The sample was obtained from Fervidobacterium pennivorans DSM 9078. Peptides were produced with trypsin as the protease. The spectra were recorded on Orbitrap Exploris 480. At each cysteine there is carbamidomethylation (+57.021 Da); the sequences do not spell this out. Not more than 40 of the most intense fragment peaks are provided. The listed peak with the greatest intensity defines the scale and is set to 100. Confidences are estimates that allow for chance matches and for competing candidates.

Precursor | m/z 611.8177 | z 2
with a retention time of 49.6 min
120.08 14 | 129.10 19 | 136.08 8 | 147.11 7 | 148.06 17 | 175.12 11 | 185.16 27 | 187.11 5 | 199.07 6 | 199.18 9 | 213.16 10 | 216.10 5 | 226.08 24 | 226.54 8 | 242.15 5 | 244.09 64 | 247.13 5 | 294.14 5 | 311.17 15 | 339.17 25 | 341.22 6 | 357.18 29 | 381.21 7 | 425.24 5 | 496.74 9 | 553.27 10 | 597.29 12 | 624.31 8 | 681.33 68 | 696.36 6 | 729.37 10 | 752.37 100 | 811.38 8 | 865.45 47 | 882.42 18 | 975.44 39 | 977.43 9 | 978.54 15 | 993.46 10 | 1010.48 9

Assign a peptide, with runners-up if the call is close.
* VLQADVSEFSK (secure)

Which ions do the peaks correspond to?
147.11 is y1 | 381.21 is y3 | 597.29 is y5 | 696.36 is y6 | 811.38 is y7 | 882.42 is y8 | 1010.48 is y9 | 213.16 is b2 | 341.22 is b3 | 129.10 is y1-H2O | 993.46 is y9-NH3 | 496.74 is y9-H2O(2+) | 553.27 is y10-H2O(2+) | 185.16 is a2 | 120.08 is imm F
Looks chimeric with: ENLLAGAYTNR, 2+, precursor 611.31. Ions: 175.12 is y1 | 244.09 is b2 | 357.18 is b3 | 624.31 is y5 | 681.33 is y6 | 752.37 is y7 | 865.45 is y8